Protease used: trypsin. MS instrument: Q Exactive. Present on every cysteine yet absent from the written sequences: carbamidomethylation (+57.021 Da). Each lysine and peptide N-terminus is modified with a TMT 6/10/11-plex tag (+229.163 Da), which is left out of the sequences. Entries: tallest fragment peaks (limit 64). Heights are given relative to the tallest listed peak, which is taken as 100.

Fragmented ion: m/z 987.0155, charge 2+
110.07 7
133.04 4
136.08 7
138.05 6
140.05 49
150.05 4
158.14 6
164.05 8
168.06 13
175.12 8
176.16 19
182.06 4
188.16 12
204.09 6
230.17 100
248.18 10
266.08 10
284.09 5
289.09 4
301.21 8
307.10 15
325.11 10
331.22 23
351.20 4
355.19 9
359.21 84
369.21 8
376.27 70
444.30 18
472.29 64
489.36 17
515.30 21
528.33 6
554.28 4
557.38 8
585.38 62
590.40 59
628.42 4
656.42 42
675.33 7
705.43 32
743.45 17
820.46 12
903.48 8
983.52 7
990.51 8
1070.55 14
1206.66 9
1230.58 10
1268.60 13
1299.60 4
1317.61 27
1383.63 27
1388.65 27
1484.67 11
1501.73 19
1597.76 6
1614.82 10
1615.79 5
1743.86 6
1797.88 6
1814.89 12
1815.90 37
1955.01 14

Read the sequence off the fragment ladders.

From precursor m/z 987.0155 and charge 2+, the neutral mass comes to 1972.016 Da.

Reading from the C-terminal end, the y series starts at water plus a proton (19.018):
y1 376.27: +357.25 = K(+229.16)
y2 489.36: +113.09 = L/I
y3 590.40: +101.04 = T
y4 705.43: +115.03 = D
y5 820.46: +115.03 = D
y6 983.52: +163.06 = Y
y7 1070.55: +87.03 = S
y8 1230.58: +160.03 = C(+57.02)
y9 1317.61: +87.03 = S
y10 1388.65: +71.04 = A
y11 1501.73: +113.08 = L/I
y12 1614.82: +113.09 = L/I
Last y ion to whole peptide (MH+): 358.20 = E with the terminal +229.16

Reading from the N-terminal end, the b series starts at a proton (1.007):
b1 359.21: +358.20 = E with the terminal +229.16
b2 472.29: +113.08 = L/I
b3 585.38: +113.09 = L/I
b4 656.42: +71.04 = A
b5 743.45: +87.03 = S
b6 903.48: +160.03 = C(+57.02)
b7 990.51: +87.03 = S
b9 1268.60: +278.09 = a gap that may be D + Y, or F + M, or M + M(+15.99) (this step gives no order)
b10 1383.63: +115.03 = D
b11 1484.67: +101.04 = T
b12 1597.76: +113.09 = L/I
Whole peptide (MH+, less water) minus the last b ion: 357.25 = K(+229.16)

We match the spectrum to EILASCSYDDTIK, calculated mass 1972.023 Da. The steps do not tell L from I, so the letters chosen there are not shown by the ladders.

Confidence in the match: 99%
Explained peaks:
133.04	imm C(cam)
136.08	imm Y
230.17	intact tag
331.22	a1
359.21	b1
376.27	y1
444.30	a2
472.29	b2
489.36	y2
557.38	a3
585.38	b3
590.40	y3
628.42	a4
656.42	b4
705.43	y4
743.45	b5
820.46	y5
903.48	b6
983.52	y6
990.51	b7
1070.55	y7
1230.58	y8
1268.60	b9
1299.60	y9-H2O
1317.61	y9
1383.63	b10
1388.65	y10
1484.67	b11
1501.73	y11
1597.76	b12
1614.82	y12